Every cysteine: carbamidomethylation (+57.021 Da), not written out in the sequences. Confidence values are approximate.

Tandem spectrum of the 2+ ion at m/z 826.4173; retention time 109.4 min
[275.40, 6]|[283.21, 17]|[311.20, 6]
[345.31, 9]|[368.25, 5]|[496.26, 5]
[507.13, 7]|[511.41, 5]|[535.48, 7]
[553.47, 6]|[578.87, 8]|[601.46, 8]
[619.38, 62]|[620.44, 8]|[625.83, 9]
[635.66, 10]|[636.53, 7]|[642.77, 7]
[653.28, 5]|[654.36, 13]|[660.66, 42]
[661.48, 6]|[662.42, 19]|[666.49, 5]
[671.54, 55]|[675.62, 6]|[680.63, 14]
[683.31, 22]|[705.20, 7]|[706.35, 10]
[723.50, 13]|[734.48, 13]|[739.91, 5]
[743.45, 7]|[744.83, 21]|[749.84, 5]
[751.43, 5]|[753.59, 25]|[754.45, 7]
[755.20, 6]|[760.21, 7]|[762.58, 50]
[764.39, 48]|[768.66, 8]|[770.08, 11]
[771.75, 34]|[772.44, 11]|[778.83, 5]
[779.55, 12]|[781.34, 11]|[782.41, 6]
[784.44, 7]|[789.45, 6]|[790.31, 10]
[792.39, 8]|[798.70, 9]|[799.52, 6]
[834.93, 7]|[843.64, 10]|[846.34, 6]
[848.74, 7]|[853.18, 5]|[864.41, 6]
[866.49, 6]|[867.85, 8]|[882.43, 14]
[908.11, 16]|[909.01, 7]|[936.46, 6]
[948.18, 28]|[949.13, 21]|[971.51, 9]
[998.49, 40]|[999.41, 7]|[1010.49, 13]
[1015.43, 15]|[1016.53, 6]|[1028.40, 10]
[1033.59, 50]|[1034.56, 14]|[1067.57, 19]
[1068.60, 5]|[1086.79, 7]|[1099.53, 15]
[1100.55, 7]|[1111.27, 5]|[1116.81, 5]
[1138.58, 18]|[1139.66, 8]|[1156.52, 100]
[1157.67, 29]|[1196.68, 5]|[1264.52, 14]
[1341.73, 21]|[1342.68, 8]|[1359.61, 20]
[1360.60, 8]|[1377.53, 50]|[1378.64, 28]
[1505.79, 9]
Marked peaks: {"y5": 619.38, "y6 +D": 734.48, "y8 +YT": 998.49, "y9 +T": 1099.53, "y10 +G": 1156.52, "y10(2+)": 578.87, "y12 +GK": 1341.73, "y12(2+)": 671.54, "b2 +YF": 311.20, "b3 +G": 368.25, "b4 +K": 496.26, "b6 +GT": 654.36, "b9 +YTD": 1033.59, "b11 +CA": 1264.52, "b12 +I": 1377.53, "b13 +K": 1505.79, "b13(2+)": 753.59, "y10-18": 1138.58, "b9-18": 1015.43, "b12-18": 1359.61, "a2": 283.21, "a7": 789.45, "y5 M+1": 620.44, "y8 M+1": 999.41, "b9 M+1": 1034.56, "y9 M+1": 1100.55, "y10-18 M+1": 1139.66, "y10 M+1": 1157.67, "y12 M+1": 1342.68, "b12 M+1": 1378.64}
Proposed peptide: YFGKGTYTDCAIKK, very high
PTMs: only the fixed ones
Calculated monoisotopic mass: 1650.8076 Da
Share of listed intensity explained: 47%
Bonds covered: 10 of 13
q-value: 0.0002
Source protein: Collagen alpha-1(VI) chain (COL6A1, P12109)
Protein positions: 122-135
Species: Homo sapiens
Precursor neutral mass: 1650.820 Da

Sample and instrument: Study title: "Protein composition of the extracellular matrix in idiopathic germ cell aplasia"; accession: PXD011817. The sample was prepared from Homo sapiens. The study asks which changes in the testicular extracellular matrix accompany idiopathic germ cell aplasia in infertile men. Decellularized ECM from testis tissue of 10 men with idiopathic non-obstructive azoospermia, split into positive sperm retrieval versus germ cell aplasia, was profiled by label-free proteomics in technical triplicate. Recorded for this sample: material: testis decellularized extracellular matrix; clinical group: idiopathic non-obstructive azoospermia; extract: urea/thiourea/CHAPS/Zwittergent solubilized ECM proteins, tryptic FASP digest. Protease used: trypsin. Note that the instrument was LTQ Orbitrap. Low-resolution MS/MS; allow 0.5 m/z on fragment masses.